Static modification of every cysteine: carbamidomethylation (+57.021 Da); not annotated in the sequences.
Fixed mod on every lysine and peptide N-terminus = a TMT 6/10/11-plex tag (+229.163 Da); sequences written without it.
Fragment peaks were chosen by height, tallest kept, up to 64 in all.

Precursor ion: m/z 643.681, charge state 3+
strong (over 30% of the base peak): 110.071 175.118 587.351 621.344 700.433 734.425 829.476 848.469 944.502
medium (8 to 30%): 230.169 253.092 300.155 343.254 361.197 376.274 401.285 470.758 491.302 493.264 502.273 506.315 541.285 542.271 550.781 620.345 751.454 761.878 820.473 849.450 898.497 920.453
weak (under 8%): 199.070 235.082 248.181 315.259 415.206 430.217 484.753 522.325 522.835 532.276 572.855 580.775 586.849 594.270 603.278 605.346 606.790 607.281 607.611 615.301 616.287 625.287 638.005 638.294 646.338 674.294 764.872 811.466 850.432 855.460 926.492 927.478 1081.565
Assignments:
  175.12 y1 +R
  401.29 y3 +LI
  587.35 y5 +GE
  700.43 y6 +I
  829.48 y7 +E
  944.50 y8 +N(+0.98)
  1081.57 y9 +H
  541.29 y9++
  343.25 b1 +L
  506.32 b2 +Y
  621.34 b3 +D
  734.43 b4 +L
  848.47 b5 +N
  493.26 b6++ +H
  550.78 b7++ +N(+0.98)
  615.30 b8++ +E
  764.87 b11++ +IGE
  811.47 y7-H2O
  926.49 y8-H2O
  927.48 y8-NH3
  532.28 y9-H2O++
  646.34 y11-NH3++
  484.75 b6-NH3++
  542.27 b7-NH3++
  606.79 b8-NH3++
  315.26 a1
  820.47 a5
  638.01 precursor-NH3+++
  253.09 HN(+0.98) internal
  300.16 EIG internal
  110.07 imm(H)
  230.17 intact tag
Top candidate: LYDLNHN(+0.98)EIGELIR
Confidence in the match: 99%
PTMs: deamidation on N7; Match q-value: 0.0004; Precursor neutral mass: 1928.021 Da; Order not fixed by the main ion series: G10-E11

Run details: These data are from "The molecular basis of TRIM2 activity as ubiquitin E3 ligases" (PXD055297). The study's record names Homo sapiens and Mus musculus. Sample conditions: method: TMT isobaric labelling, high pH reversed-phase fractionation, nanoLC-MS/MS DDA; fraction: fraction 10. Proteins were proteolysed with trypsin. MS/MS fragmentation: HCD.